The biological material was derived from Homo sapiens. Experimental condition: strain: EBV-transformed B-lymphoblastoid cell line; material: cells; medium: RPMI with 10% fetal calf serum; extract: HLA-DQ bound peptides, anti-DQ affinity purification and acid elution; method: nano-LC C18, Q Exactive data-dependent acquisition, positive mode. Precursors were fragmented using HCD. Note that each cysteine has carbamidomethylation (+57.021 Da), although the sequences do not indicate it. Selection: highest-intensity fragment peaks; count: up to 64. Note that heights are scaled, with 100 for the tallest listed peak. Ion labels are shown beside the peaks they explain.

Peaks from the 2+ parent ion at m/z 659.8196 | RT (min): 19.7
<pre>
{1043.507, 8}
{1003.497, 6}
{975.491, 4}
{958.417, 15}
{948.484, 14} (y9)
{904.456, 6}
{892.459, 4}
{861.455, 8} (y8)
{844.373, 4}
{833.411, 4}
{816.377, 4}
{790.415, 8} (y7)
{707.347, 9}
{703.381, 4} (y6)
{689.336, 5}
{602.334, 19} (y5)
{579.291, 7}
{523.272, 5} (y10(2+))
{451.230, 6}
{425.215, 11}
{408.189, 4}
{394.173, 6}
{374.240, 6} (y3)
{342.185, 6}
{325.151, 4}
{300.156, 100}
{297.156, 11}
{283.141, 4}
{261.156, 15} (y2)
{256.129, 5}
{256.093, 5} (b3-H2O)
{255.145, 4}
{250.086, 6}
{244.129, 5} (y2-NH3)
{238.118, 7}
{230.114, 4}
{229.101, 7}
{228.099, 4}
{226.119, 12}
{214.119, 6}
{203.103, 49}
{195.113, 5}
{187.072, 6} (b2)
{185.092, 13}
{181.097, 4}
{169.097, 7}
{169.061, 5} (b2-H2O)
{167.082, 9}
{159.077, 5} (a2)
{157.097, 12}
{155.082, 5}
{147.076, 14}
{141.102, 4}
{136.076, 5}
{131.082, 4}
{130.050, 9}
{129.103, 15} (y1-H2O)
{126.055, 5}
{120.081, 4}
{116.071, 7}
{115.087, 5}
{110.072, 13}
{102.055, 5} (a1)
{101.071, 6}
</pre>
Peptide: EGSPSASTPMINK [high, 99%]
PTMs: none
Molecular formula: C54H91N15O21S
Precursor mass error: +0.9 ppm
Intensity explained: 21%
From protein: Volume-regulated anion channel subunit LRRC8D (LRRC8D, Q7L1W4)
Residues the ladder does not order: E1-G2, P9-M10, N12-K13